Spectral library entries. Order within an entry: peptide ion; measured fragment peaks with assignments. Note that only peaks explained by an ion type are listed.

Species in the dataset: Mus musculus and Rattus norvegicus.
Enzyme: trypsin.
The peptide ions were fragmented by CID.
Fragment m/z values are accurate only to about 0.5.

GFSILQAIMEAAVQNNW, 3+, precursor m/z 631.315
205.00, 8 = y1 or b2
387.26, 11 = b4-H2O
416.12, 13 = b8²⁺ or y3-NH3
433.18, 16 = y3
472.41, 8 = b9-H2O²⁺
481.39, 9 = b9²⁺
500.33, 9 = b5-H2O
518.32, 12 = b5
544.21, 26 = y4-NH3
561.26, 56 = y4
572.42, 21 = b11-H2O²⁺
581.44, 100 = b11²⁺
643.31, 27 = y5-NH3
644.35, 10 = y5-NH3 isotope
646.38, 16 = b6
660.29, 56 = y5
661.30, 14 = y5 isotope
666.57, 28 = b13²⁺
699.51, 7 = b7-H2O
713.45, 8 = y6-H2O
714.38, 26 = y6-NH3
715.34, 9 = y6-NH3 isotope
717.37, 20 = b7
731.37, 33 = y6
802.36, 22 = y7
830.50, 37 = b8
831.59, 13 = b8 isotope
844.66, 38 = b16²⁺
931.43, 8 = y8
961.67, 14 = b9
962.63, 7 = b9 isotope
1062.53, 10 = y9
1090.58, 19 = b10
1161.63, 13 = b11
1162.67, 10 = b11 isotope
1232.65, 23 = b12
1233.73, 8 = b12 isotope
Confidence: 0.99

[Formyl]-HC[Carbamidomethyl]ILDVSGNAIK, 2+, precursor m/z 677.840
298.07, 10 = a2
308.03, 12 = b2-H2O
326.04, 31 = b2
393.16, 8 = y8-H2O²⁺
411.14, 9 = a3
421.16, 13 = b3-H2O
439.16, 35 = b3
502.30, 16 = y5
524.22, 7 = a4
534.25, 14 = b4-H2O
548.20, 11 = b10²⁺
552.26, 21 = b4
589.30, 45 = y6
595.35, 7 = y11²⁺
639.31, 8 = a5
649.27, 34 = b5-H2O
688.41, 43 = y7
738.32, 9 = a6
748.31, 16 = b6-H2O
766.24, 19 = b6
803.41, 80 = y8
804.42, 8 = y8 isotope
835.40, 12 = b7-H2O
853.39, 12 = b7
916.51, 100 = y9
917.46, 11 = y9 isotope
1029.58, 56 = y10
1077.53, 15 = b10-H2O
1095.47, 13 = b10
1189.64, 17 = y11
1208.53, 8 = b11
Confidence: 0.85

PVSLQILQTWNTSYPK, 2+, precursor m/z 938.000
284.21, 5 = b3
379.29, 7 = b4-H2O
397.35, 5 = b4
407.25, 8 = y3
494.26, 13 = y4
525.26, 21 = b5
595.39, 9 = y5
610.45, 4 = a6
620.43, 8 = b6-H2O
638.44, 38 = b6
709.33, 18 = y6
733.50, 5 = b7-H2O
751.42, 22 = b7
861.65, 7 = b8-H2O
877.49, 4 = y7-H2O
879.56, 16 = b8
895.41, 45 = y7
962.69, 5 = b9-H2O
978.58, 3 = y8-H2O
980.68, 9 = b9
996.51, 64 = y8
1106.48, 10 = y9-H2O
1107.56, 21 = y9-NH3
1124.58, 79 = y9
1125.50, 3 = y9 isotope
1148.71, 6 = b10-H2O
1166.74, 5 = b10
1219.71, 12 = y10-H2O
1220.73, 5 = y10-H2O isotope
1237.63, 100 = y10
1280.67, 8 = b11
1281.64, 4 = b11 isotope
1350.80, 47 = y11
1381.85, 4 = b12
1450.87, 6 = b13-H2O
1461.82, 6 = y12-NH3
1468.82, 7 = b13
1478.76, 29 = y12
1591.90, 8 = y13
1613.90, 14 = b14-H2O
1615.02, 6 = b14-H2O isotope
1631.78, 12 = b14
1661.94, 4 = y14-NH3
1678.90, 19 = y14
Confidence: 0.99